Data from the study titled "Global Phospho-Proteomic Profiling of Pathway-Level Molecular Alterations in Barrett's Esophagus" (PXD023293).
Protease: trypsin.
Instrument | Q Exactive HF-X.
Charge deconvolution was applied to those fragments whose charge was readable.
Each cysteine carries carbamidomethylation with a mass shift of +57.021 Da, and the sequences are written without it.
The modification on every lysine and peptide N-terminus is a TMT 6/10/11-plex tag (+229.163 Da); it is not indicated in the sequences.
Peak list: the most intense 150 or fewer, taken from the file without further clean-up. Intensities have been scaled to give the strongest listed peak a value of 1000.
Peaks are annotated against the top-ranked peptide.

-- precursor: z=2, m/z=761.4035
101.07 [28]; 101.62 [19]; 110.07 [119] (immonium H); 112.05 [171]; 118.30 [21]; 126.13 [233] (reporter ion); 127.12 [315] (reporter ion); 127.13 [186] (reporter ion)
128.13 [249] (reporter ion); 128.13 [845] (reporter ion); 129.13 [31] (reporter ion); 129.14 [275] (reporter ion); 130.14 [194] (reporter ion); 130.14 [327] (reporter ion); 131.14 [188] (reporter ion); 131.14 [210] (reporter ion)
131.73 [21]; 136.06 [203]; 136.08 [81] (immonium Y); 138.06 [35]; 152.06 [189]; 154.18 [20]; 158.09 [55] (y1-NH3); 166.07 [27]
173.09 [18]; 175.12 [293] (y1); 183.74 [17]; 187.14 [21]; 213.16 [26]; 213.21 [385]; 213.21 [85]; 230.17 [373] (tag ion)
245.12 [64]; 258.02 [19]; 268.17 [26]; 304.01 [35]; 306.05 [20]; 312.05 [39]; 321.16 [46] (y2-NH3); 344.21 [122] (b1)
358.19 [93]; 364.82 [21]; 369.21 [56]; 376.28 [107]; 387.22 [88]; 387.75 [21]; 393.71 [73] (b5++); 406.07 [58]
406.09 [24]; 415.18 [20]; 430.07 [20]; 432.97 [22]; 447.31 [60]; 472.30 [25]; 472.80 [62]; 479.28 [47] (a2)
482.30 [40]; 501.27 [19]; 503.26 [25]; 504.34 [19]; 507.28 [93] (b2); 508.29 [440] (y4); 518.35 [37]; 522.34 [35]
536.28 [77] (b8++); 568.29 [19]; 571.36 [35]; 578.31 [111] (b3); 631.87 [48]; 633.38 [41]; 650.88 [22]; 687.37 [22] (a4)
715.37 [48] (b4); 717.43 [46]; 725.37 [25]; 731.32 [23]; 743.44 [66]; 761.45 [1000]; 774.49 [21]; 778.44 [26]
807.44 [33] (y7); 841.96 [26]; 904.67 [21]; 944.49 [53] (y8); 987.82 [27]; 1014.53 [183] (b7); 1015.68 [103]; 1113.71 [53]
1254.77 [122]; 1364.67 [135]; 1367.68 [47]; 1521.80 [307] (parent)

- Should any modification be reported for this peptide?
  None.

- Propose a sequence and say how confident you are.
  NYAHALDGLYR
P(correct): 0.99
Other contenders: none

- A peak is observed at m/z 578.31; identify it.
  Ion: b3. m/z: 578.31. Corresponds to the first 3 residues (NYA), charge 1+.

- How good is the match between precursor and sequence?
  The calculated m/z is 761.4042, so the error is -0.9 ppm.

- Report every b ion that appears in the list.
  b1, b2, b3, b4, b5, b7 and b8.